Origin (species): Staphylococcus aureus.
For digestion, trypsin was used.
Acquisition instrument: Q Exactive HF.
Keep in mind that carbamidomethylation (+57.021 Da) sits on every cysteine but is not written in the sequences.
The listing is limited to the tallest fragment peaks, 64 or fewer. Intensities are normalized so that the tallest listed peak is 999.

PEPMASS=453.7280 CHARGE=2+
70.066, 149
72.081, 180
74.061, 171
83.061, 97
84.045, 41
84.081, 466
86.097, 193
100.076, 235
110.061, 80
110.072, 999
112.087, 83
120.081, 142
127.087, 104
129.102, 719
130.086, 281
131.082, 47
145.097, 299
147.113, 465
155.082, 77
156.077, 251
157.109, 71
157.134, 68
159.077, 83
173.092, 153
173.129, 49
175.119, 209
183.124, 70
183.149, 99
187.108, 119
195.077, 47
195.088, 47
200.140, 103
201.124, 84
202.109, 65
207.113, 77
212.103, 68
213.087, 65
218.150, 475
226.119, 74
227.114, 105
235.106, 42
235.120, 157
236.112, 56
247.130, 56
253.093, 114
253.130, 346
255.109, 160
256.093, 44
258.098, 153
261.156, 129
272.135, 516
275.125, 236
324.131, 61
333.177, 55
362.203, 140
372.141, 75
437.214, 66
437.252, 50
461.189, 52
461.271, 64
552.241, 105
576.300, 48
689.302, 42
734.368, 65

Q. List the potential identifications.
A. HHDALDAK (good); alternatively ATGTDVTNK (speculative)

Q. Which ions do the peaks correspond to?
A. 84.08 imm K-NH3; 86.10 imm L/I; 110.07 imm H; 129.10 y1-H2O; 130.09 y1-NH3; 147.11 y1; 200.14 y2-H2O; 201.12 y2-NH3; 218.15 y2; 247.13 a2; 275.13 b2; 324.13 internal HDA; 333.18 y3; 372.14 b3-H2O; 437.21 internal HDAL; 461.19 b4; 689.30 b6

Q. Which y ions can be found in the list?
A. y1, y2 and y3.

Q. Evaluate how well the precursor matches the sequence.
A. m/z calculated: 453.7250. Resulting error: +6.5 ppm.

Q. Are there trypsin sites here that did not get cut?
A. There are none.

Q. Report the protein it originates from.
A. GTP cyclohydrolase 1 type 2 homolog (SAV1559, P67272), residues 308 to 315.